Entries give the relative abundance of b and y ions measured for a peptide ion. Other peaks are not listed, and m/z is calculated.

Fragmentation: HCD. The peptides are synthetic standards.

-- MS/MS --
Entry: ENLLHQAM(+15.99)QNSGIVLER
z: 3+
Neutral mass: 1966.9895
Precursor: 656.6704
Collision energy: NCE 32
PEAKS
175.119: 40 y1
244.093: 32 b2
258.661: 3 y4²⁺
304.162: 19 y2
357.177: 14 b3
403.711: 4 b7²⁺
417.246: 45 y3
477.229: 5 b8²⁺
516.314: 100 y4
541.258: 3 b9²⁺
598.280: 5 b10²⁺
607.320: 11 b5
629.398: 27 y5
641.796: 4 b11²⁺
686.420: 94 y6
735.378: 10 b6
749.875: 7 y13²⁺
773.452: 74 y7
776.383: 2 b14²⁺
806.416: 20 b7
862.959: 6 y15²⁺
887.495: 34 y8
953.451: 16 b8
1015.553: 15 y9
1081.510: 7 b9
1162.589: 3 y10

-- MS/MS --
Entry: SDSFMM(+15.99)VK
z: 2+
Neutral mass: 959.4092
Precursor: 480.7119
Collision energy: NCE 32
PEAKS
147.113: 22 y1
203.066: 100 b2
246.181: 22 y2
290.098: 18 b3
336.166: 8 y5²⁺
393.217: 36 y3
524.257: 97 y4
671.326: 45 y5
758.358: 84 y6
873.384: 14 y7

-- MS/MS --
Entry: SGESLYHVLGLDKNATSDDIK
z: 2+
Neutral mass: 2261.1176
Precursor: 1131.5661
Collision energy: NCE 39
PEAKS
145.061: 15 b2
147.113: 34 y1
260.197: 50 y2
274.103: 44 b3
361.135: 39 b4
375.224: 16 y3
474.219: 27 b5
490.251: 11 y4
577.283: 27 y5
637.283: 15 b6
678.330: 26 y6
700.364: 5 b13²⁺
749.368: 24 y7
774.342: 100 b7
813.428: 9 y15²⁺
863.411: 18 y8
873.410: 66 b8
986.494: 22 b9
991.505: 27 y9
1001.971: 4 b19²⁺
1043.516: 14 b10
1106.532: 12 y10
1156.600: 11 b11
1219.616: 6 y11
1271.627: 10 b12
1276.638: 23 y12
1389.722: 26 y13
1399.722: 5 b13
1488.790: 9 y14
1625.849: 7 y15

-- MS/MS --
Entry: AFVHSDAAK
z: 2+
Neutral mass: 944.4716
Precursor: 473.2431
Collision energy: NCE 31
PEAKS
147.113: 41 y1
218.150: 14 y2
219.113: 85 b2
289.187: 27 y3
314.656: 76 y6²⁺
318.181: 3 b3
364.190: 46 y7²⁺
404.214: 13 y4
437.725: 21 y8²⁺
455.240: 11 b4
491.246: 67 y5
542.272: 4 b5
628.305: 100 y6
657.299: 15 b6
727.373: 53 y7
728.336: 32 b7
799.373: 9 b8
874.442: 9 y8

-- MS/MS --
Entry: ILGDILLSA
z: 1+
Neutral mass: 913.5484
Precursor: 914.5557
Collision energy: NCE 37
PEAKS
177.087: 4 y2
227.175: 70 b2
284.197: 7 b3
399.224: 100 b4
512.308: 34 b5
625.392: 5 b6